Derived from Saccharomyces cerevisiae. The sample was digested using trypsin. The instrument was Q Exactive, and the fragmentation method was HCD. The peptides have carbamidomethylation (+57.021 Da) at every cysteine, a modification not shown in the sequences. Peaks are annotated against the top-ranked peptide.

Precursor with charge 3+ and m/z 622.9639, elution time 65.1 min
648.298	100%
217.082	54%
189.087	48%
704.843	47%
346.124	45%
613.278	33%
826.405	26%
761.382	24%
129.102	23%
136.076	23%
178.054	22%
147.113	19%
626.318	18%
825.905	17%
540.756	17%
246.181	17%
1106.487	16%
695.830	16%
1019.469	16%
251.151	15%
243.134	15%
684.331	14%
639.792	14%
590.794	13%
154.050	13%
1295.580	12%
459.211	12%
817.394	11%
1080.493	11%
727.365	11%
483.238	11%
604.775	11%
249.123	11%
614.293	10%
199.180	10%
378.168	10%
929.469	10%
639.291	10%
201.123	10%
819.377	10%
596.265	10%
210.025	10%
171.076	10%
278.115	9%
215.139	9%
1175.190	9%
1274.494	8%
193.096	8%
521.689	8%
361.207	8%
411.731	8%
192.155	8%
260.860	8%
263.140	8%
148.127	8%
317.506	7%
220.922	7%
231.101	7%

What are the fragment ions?
mz,ion
147.113,y1
626.318,y6
727.365,y7
483.238,y9^2
1080.493,y10
540.756,y10^2
604.775,y11^2
1295.580,y12
648.298,y12^2
704.843,y13^2
761.382,y14^2
825.905,y15^2
217.082,b2
346.124,b3
459.211,b4
129.102,y1-H2O
596.265,y11-NH3^2
639.291,y12-H2O^2
639.792,y12-NH3^2
695.830,y13-H2O^2
817.394,y15-NH3^2
189.087,a2
201.123,IS internal
215.139,EL-CO internal
243.134,EL internal
136.076,Y immonium
826.405,y15^2+i

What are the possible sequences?
SEELISQDTHTGASTYK
Confidence in the match: high, 99%
Close rivals: none

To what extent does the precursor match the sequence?
The theoretical m/z is 622.9620, which gives an error of +3.0 ppm.

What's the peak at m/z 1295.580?
The annotation at m/z 1295.580 is y12, which stands for the last 12 residues (SQDTHTGASTYK), charge 1+.

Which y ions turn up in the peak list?
y1, y6, y7, y9, y10, y11, y12, y13, y14 and y15.

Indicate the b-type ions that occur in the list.
b2, b3 and b4.